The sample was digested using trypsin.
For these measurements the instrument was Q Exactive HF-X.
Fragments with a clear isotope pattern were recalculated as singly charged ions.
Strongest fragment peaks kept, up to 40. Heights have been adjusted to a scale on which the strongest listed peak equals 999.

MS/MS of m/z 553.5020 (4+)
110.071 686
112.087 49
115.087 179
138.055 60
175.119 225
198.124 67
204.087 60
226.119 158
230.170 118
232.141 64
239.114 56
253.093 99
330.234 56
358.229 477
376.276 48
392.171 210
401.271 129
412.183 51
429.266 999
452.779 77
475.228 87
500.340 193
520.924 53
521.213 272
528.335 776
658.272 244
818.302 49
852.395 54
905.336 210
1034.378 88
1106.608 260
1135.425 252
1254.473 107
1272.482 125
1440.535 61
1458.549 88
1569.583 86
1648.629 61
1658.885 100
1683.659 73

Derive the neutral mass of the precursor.
2209.979 Da, calculated as (m/z − 1.00728) × 4.

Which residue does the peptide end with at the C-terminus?
Arginine, symbol R.

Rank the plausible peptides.
(+229.16)-QAVPQAN(+0.98)HTESC(+57.02)HEC(+57.02)GR [0.90]; alternatively (+229.16)-QAVPQ(+0.98)ANHTESC(+57.02)HEC(+57.02)GR [0.05]
The fragments leave the site open.

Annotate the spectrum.
| m/z | ion |
|---|---|
| 110.071 | imm. H |
| 112.087 | imm. R-NH3 |
| 175.119 | y1 |
| 198.124 | int(PQ-CO) |
| 226.119 | int(PQ) |
| 230.170 | whole tag |
| 232.141 | y2 |
| 239.114 | int(HT) |
| 253.093 | int(N(+0.98)H) |
| 330.234 | a1 |
| 358.229 | b1 |
| 392.171 | y3 |
| 401.271 | a2 |
| 412.183 | int(PQAN(+0.98)) |
| 429.266 | b2 |
| 500.340 | a3 |
| 521.213 | y4 |
| 528.335 | b3 |
| 658.272 | y5 |
| 818.302 | y6 |
| 905.336 | y7 |
| 1034.378 | y8 |
| 1135.425 | y9 |
| 1254.473 | y10-H2O |
| 1272.482 | y10 |
| 1440.535 | y12-H2O |
| 1458.549 | y12 |
| 1569.583 | y13-NH3 |
| 1683.659 | y14 |

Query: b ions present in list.
b1, b2 and b3.

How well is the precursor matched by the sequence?
With a calculated m/z of 553.5022, the error comes to -0.3 ppm.

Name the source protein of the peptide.
Pleckstrin homology domain-containing family A member 7 (PLEKHA7, Q6IQ23), residues 299 to 315.